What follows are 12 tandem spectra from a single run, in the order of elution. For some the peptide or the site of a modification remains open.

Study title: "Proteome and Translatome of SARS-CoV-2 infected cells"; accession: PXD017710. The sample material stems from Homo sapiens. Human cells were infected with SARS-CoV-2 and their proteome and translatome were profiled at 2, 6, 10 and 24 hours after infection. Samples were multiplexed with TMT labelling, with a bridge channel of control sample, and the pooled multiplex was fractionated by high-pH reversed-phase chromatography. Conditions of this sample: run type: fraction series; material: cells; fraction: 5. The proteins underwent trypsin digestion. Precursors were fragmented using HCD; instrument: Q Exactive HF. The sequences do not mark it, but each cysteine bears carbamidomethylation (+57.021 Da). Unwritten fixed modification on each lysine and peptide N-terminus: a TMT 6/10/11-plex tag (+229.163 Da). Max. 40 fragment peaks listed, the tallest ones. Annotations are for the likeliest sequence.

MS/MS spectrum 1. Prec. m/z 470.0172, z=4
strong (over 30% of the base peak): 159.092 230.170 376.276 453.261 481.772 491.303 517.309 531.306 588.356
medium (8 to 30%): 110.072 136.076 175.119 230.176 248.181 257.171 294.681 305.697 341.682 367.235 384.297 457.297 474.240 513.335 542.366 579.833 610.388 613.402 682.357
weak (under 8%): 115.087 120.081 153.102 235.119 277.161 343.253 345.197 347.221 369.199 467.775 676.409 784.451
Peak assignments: 376.276 y1 +K, 491.303 y2 +D, 588.356 y3 +P, 294.681 y3++, 347.221 b4++, 453.261 b6++ +PD, 481.772 b7++ +G, 531.306 b8++ +V, 579.833 b9++ +P, 676.409 b4-NH3, 110.072 Imm-H, 230.170 tag ion
Assignment: HLGRPDGVPMPDK, probability 99%
Cleavages seen: 8 of 12
Observed mass: 1876.040 Da
Order taken from the database: H1-R4, P5-D6

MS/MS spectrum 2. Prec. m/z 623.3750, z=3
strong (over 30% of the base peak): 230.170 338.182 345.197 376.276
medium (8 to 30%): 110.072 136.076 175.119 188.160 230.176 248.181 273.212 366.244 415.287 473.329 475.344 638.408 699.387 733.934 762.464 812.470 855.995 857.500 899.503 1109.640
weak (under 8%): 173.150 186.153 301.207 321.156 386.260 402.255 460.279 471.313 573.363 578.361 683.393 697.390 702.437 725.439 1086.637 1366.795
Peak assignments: 376.276 y1 +K, 475.344 y2 +V, 638.408 y3 +Y, 725.439 y4 +S, 812.470 y5 +S, 899.503 y6 +S, 1109.640 y8 +PI, 762.464 y10++ +GK, 345.197 b1 +N(+0.98), 697.390 b9++, 136.076 Imm-Y, 230.170 tag ion
Assignment: N(+0.98)GKPISSSYVK, probability 99%
Cleavages seen: 8 of 10
Observed mass: 1867.103 Da
Order taken from the database: G2-K3, P4-I5

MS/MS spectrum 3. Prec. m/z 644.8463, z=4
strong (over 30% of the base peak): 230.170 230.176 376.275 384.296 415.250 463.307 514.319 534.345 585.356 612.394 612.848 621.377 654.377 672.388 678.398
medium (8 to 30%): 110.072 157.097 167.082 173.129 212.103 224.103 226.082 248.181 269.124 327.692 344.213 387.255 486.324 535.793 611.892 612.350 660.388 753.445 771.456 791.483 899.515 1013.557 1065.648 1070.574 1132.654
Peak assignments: 376.275 y1 +K, 463.307 y2 +S, 534.345 y3 +A, 621.377 y4 +S, 678.398 y5 +G, 791.483 y6 +I, 344.213 b1 +N, 415.250 b2 +A, 514.319 b3 +V, 585.356 b4 +A, 672.388 b5 +S, 771.456 b6 +V, 899.515 b7 +Q, 1013.557 b8 +N, 1070.574 b9 +G, 660.388 y5-H2O, 654.377 b5-H2O, 753.445 b6-H2O, 387.255 a2, 486.324 a3, 212.103 int. GPG, 269.124 int. NGP, 230.170 tag ion
Assignment: NAVASVQNGPGGGPSSSSIGSASK isolated at M+2, probability 99%
Cleavages seen: 15 of 23
Observed mass: 2575.356 Da (M+2 peak)
Order taken from the database: P10-S18

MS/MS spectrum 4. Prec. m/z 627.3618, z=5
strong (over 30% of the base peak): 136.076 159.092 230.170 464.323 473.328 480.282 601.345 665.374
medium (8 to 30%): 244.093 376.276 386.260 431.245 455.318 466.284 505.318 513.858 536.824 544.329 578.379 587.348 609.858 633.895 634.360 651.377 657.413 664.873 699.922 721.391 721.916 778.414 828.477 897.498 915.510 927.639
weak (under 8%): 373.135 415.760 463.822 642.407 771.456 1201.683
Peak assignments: 376.276 y1 +K, 473.328 y2 +P, 927.639 y4 +PK, 464.323 y4++, 513.858 y5++ +V, 578.379 y6++ +E, 642.407 y7++ +Q, 699.922 y8++ +D, 415.760 b3++ +KNE, 480.282 b4++ +E, 536.824 b5++ +L, 1201.683 b6 +E, 601.345 b6++, 665.374 b7++ +Q, 721.916 b8++ +L, 455.318 y2-H2O, 633.895 y7-NH3++, 244.093 int. NE, 373.135 int. NEE, 136.076 Imm-Y, 230.170 tag ion
Assignment: KNEELEQLYQDQEVPKPK isolated at M+1, probability 99%
Cleavages seen: 13 of 17
Observed mass: 3131.773 Da (M+1 peak)
Order taken from the database: K1-E3, Y9-Q10, P15-K16

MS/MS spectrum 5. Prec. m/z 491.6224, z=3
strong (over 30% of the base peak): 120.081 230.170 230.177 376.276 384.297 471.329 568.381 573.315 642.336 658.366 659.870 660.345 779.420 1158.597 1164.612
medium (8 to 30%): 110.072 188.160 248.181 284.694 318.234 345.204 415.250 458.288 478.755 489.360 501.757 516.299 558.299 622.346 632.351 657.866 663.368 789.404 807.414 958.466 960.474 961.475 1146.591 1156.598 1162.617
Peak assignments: 376.276 y1 +K, 489.360 y2 +L, 415.250 b2 +AN, 516.299 b3 +T, 663.368 b4 +F, 120.081 Imm-F, 230.170 tag ion
Assignment: ANTFVAELK with a sodium ion in place of a proton (+21.982 Da); the site is not settled, probability 50% / anything else, probability 50%
Observed mass: 1471.845 Da

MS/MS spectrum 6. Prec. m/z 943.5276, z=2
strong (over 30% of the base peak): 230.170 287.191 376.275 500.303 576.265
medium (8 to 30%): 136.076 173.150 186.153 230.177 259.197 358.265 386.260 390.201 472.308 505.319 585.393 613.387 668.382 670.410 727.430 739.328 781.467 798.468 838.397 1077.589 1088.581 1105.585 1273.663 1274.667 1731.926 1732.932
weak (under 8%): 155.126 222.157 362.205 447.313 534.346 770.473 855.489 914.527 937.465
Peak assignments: 376.275 y1 +K, 505.319 y2 +E, 668.382 y3 +Y, 781.467 y4 +I, 1088.581 y7 +GSY, 1273.663 y10 +GGA, 287.191 b1 +G, 386.260 b2 +V, 500.303 b3 +N, 613.387 b4 +I, 670.410 b5 +G, 727.430 b6 +G, 798.468 b7 +A, 855.489 b8 +G, 1105.585 b10 +SY, 259.197 a1, 358.265 a2, 472.308 a3, 585.393 a4, 770.473 a7, 1077.589 a10, 136.076 Imm-Y, 230.170 tag ion, 1274.667 y10 13C
Assignment: GVNIGGAGSYIYEK, probability 99%
Cleavages seen: 12 of 13
Observed mass: 1885.041 Da
Order taken from the database: S9-Y10

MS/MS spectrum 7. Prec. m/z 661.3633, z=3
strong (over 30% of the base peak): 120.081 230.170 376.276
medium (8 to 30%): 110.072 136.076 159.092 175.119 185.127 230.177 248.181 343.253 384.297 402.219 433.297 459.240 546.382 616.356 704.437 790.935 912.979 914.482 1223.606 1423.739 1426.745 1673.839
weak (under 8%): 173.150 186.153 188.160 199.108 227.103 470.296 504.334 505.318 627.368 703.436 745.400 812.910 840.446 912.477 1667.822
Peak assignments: 376.276 y1 +K, 504.334 y2 +Q, 790.935 y12++, 402.219 b2 +GD, 459.240 b3 +G, 840.446 b7, 120.081 Imm-F, 230.170 tag ion
Assignment: GDGPVQGIINFEQK, carrying a sodium ion in place of a proton (+21.982 Da) at an undetermined site, probability 40% / anything else, probability 60%
Observed mass: 1981.068 Da

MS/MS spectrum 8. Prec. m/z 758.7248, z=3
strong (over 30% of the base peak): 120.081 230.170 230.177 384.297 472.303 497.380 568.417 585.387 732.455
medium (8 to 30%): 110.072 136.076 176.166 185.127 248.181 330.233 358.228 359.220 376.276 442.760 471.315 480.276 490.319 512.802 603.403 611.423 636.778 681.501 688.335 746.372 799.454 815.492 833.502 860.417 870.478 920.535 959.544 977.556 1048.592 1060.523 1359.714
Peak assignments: 376.276 y1 +K, 490.319 y2 +N, 603.403 y3 +L, 358.228 b1 +Q, 471.315 b2 +L, 746.372 b4 +CD, 860.417 b5 +N, 330.233 a1, 120.081 Imm-F, 230.170 tag ion
Assignment: QLCDNAGFDATNILNK and a sodium ion in place of a proton (+21.982 Da), position not fixed by the fragments, probability 40% / anything else, probability 60%
Observed mass: 2273.153 Da

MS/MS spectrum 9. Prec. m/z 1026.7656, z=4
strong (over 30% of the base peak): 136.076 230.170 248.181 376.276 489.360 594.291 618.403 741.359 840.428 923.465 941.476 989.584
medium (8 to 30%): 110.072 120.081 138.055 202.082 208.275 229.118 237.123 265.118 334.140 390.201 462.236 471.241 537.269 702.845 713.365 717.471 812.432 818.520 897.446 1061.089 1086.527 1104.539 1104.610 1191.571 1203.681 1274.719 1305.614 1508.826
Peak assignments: 376.276 y1 +K, 489.360 y2 +L, 618.403 y3 +E, 717.471 y4 +V, 818.520 y5 +T, 989.584 y7 +GN, 1104.610 y8 +D, 1203.681 y9 +V, 1274.719 y10 +A, 1508.826 y12 +PH, 110.072 Imm-H, 120.081 Imm-F, 136.076 Imm-Y, 230.170 tag ion
Assignment: SRCFGFVTYSNVEEADAAMAASPHAVDGNTVELK isolated at M+2, probability 85% / anything else, probability 15%
Cleavages seen: 10 of 33
Observed mass: 4103.033 Da (M+2 peak)
Order taken from the database: S1-S22, P23-H24, G28-N29

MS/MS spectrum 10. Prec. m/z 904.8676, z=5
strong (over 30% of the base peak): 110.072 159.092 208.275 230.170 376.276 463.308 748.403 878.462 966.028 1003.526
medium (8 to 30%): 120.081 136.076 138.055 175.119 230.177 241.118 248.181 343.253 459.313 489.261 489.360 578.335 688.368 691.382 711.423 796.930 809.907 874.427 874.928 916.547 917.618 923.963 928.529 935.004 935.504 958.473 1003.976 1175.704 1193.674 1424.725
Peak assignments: 376.276 y1 +K, 917.618 y4 +PSK, 459.313 y4++, 1175.704 y6 +EE, 711.423 y8++ +FV, 489.261 b6++, 691.382 b10++, 748.403 b11++ +N, 796.930 b12++ +P, 878.462 b13++ +Y, 935.004 b14++ +L, 1003.526 b15++ +H, 688.368 b16+++ +G, 110.072 Imm-H, 120.081 Imm-F, 136.076 Imm-Y, 159.092 Imm-W, 230.170 tag ion, 935.504 b14++ 13C
Assignment: NGSFWRPPPLNPYLHGMSEEQETEAFVEEPSKK isolated at M+2, probability 90%
Cleavages seen: 12 of 32
Observed mass: 4519.302 Da (M+2 peak)
Order taken from the database: N1-R6, P7-L10, M17-A25, F26-V27, P30-K32

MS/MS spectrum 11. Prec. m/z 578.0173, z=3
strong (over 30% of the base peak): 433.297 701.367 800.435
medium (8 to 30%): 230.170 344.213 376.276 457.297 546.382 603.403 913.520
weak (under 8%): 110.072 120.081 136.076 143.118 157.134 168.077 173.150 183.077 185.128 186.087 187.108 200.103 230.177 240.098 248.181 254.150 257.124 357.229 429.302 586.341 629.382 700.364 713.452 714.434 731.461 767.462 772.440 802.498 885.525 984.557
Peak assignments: 376.276 y1 +K, 344.213 b1 +N, 800.435 b6, 913.520 b7 +I, 984.557 b8 +A, 457.297 y6-H2O++, 772.440 a6, 885.525 a7
Assignment: NGAVQTIAQRSK isolated at M+1, probability 30% / anything else, probability 70%
Observed mass: 1731.030 Da (M+1 peak)

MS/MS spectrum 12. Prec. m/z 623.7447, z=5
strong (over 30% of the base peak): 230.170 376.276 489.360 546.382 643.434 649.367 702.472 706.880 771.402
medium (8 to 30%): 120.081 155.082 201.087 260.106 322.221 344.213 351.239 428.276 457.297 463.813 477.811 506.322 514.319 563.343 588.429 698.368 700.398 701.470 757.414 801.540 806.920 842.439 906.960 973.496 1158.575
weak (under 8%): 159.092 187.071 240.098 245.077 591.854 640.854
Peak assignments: 376.276 y1 +K, 489.360 y2 +L, 588.429 y3 +V, 702.472 y4 +N, 801.540 y5 +V, 701.470 b2 +KN, 351.239 b2++, 428.276 b4++ +PG, 477.811 b5++ +V, 506.322 b6++ +G, 563.343 b7++ +N, 591.854 b8++ +G, 649.367 b9++ +D, 706.880 b10++ +D, 771.402 b11++ +E, 806.920 b12++ +A, 842.439 b13++ +A, 906.960 b14++ +E, 640.854 b9-NH3++, 698.368 b10-NH3++, 155.082 int. PG, 201.087 int. EA, 245.077 int. DE, 260.106 int. MQ, 230.170 tag ion
Assignment: KNPGVGNGDDEAAELMQQVNVLK isolated at M+1, probability 99%
Cleavages seen: 17 of 22
Observed mass: 3113.687 Da (M+1 peak)
Order taken from the database: K1-N2, P3-G4, L15-Q18